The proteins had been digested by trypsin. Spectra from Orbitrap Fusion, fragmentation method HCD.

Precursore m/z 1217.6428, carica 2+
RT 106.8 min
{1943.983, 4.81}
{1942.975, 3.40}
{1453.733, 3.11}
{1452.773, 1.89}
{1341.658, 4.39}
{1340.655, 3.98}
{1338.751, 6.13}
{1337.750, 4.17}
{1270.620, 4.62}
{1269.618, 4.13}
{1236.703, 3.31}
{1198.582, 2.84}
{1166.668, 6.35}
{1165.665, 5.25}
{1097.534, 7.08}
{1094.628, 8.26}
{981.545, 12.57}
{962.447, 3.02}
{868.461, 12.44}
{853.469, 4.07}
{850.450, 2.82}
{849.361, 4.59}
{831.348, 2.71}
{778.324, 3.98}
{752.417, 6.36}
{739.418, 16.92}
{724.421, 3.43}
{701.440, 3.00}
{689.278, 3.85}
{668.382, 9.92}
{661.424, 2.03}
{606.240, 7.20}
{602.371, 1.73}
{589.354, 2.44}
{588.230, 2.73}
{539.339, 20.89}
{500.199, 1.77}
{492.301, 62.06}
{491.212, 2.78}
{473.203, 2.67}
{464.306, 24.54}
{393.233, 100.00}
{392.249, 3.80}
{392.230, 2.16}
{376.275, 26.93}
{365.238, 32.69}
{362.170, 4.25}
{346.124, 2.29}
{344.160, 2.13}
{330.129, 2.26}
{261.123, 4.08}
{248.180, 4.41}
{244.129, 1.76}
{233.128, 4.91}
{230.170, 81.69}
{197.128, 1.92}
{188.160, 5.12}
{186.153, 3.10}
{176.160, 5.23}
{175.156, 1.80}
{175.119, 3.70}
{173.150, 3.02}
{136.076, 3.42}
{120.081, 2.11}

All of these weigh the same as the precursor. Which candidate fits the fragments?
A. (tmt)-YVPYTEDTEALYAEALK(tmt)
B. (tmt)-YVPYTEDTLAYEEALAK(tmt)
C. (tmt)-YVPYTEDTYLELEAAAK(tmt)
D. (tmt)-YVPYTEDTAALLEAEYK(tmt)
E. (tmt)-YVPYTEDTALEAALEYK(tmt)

Best fit: D
Matched ions (b and y): 12 for A, 12 for B, 12 for C, 22 for D and 16 for E.

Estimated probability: 99%
Ion assignments:
- b_1, 393.233
- cleaved tag, 230.170
- b_2, 492.301
- a_1, 365.238
- y_1, 376.275
- a_2, 464.306
- y_2, 539.339
- y_4, 739.418
- y_6, 981.545
- y_5, 868.461
- y_3, 668.382
- y_7, 1094.628
- internal-PYTED, 606.240
- b_7, 1097.534
- b_4, 752.417
- y_8 iso1, 1166.668
- y_10 iso1, 1338.751
- y_8, 1165.665
- internal-PY-CO, 233.128
- y_15 iso1, 1943.983
- b_9 iso1, 1270.620
- b_10 iso1, 1341.658
- internal-PYT, 362.170
- y_10, 1337.750
- b_9, 1269.618
- internal-PY, 261.123
- b_5, 853.469
- b_10, 1340.655
- a_4, 724.421
- immonium Y, 136.076
- y_15, 1942.975
- y_9, 1236.703
- b_11, 1453.733
- b_8, 1198.582
- y_5-H2O, 850.450
- internal-PYTE, 491.212
- b_3, 589.354
- internal-TED, 346.124
- internal-EAE, 330.129
- internal-PYT-H2O, 344.160
- internal-VP, 197.128
- y_11, 1452.773
- internal-TAA, 244.129